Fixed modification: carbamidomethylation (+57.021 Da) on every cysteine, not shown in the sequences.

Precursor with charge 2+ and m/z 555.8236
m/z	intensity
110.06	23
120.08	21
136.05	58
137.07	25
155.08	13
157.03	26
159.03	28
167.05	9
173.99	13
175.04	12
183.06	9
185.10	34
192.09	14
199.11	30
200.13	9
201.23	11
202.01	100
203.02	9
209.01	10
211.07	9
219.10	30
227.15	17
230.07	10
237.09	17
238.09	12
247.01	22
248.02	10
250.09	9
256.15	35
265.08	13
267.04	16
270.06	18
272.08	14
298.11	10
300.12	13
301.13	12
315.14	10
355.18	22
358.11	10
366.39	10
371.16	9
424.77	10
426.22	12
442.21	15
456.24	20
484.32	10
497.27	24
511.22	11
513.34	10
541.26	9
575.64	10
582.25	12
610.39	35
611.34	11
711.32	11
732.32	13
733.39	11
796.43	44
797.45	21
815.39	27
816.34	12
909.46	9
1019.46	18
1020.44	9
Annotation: {"b_2": 202.01, "y_7": 796.43, "y_6": 610.39, "y_2": 256.15, "b_2-NH3": 185.10, "immonium W": 159.03, "y_5": 497.27, "y_3": 355.18, "y_7 iso1": 797.45, "y_1": 155.08, "a_2": 173.99, "y_4": 426.22, "y_6 iso1": 611.34, "b_3-NH3": 298.11, "b_3": 315.14, "y_8": 909.46}
Candidate sequences:
* SNIWLAAVTK[Label:13C(6)15N(2)], 99%
Theoretical neutral mass: 1109.6324 Da | Mass error: +0.2 ppm | Intensity explained: 37% | Cleavages seen: 8 of 9 | Source protein: AP-2 complex subunit mu (AP2M1, Q96CW1) | Residues: 61-70 | Species: Homo sapiens

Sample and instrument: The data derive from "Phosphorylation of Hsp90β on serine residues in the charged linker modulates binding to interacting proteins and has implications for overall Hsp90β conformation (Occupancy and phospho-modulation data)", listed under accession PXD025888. Sample source (organism): Homo sapiens. Instrument | Orbitrap Fusion. The fragment scans are low resolution (about ±0.5 m/z).